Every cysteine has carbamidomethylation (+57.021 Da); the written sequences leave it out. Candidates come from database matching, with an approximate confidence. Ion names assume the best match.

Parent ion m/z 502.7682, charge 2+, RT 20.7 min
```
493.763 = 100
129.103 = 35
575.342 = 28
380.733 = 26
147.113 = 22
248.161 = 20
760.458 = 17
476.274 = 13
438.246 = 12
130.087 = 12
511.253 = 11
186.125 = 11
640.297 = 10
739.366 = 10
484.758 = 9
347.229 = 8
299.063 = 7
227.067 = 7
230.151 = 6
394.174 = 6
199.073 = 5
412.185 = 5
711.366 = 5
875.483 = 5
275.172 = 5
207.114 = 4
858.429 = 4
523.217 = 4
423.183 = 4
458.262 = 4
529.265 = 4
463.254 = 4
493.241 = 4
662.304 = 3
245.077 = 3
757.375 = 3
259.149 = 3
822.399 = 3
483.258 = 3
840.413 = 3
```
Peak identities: {"y1 +K": 147.11, "y2 +T": 248.16, "y3 +V": 347.23, "y4 +E": 476.27, "y5 +V": 575.34, "y7 +GK": 760.46, "y7^2": 380.73, "y8 +D": 875.48, "y8^2": 438.25, "b2 +ED": 245.08, "b5 +GKV": 529.27, "b7 +EV": 757.38, "b8 +T": 858.43, "y1-H2O": 129.10, "y1-NH3": 130.09, "y2-H2O": 230.15, "y4-H2O": 458.26, "b2-H2O": 227.07, "b4-H2O": 412.19, "b5-H2O": 511.25, "b6-H2O": 640.30, "b7-H2O": 739.37, "b8-H2O": 840.41, "precursor-H2O^2": 493.76, "int GK": 186.13}
Proposed peptide: EDGKVEVTK (prob. 99%)
Modifications: none; Precursor error: +3.2 ppm; Explained intensity: 84%; Protein: cGMP-dependent protein kinase 1 (PRKG1, Q13976); Organism: Homo sapiens; Observed mass: 1003.522 Da

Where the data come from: Source species: Homo sapiens. Peptide fragmentation: HCD.